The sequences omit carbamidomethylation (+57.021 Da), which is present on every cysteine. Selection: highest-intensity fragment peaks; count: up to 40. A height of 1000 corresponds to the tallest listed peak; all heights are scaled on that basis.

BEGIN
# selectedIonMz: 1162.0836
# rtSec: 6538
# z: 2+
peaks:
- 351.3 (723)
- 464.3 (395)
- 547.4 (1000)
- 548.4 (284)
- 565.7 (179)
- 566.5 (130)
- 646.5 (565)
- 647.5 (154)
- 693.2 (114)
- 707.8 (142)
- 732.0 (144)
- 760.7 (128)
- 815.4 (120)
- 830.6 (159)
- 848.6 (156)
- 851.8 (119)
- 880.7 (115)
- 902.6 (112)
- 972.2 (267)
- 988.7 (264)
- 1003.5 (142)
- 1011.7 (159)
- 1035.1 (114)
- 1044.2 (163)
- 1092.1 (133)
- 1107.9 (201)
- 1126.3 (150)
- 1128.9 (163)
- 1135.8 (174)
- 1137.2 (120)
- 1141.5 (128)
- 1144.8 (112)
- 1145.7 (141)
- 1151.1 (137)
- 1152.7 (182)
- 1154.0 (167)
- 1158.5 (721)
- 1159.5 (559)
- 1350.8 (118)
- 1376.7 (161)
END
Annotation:
547.4  b5-18
351.3  b3
646.5  b6-18
464.3  b4
548.4  b5-18 isotope
988.7  y10
1135.8  y11
1376.7  y14
830.6  y17^2
647.5  b6-18 isotope
Putative peptide: (carb)-SYGLTVAPDPGSFGSTVADVLAR (about even, 40%)
Neutral mass: 2322.153 Da

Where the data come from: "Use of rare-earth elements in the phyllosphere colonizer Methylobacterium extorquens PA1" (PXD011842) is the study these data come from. In terms of species, the sample is from Methylorubrum extorquens PA1. Conditions of this sample: strain: PA1; material: bacterial cells. The peptides come from proteins digested with trypsin. For these measurements the instrument was Orbitrap Fusion and fragmentation was done by HCD. Fragment m/z values are accurate only to about 0.5.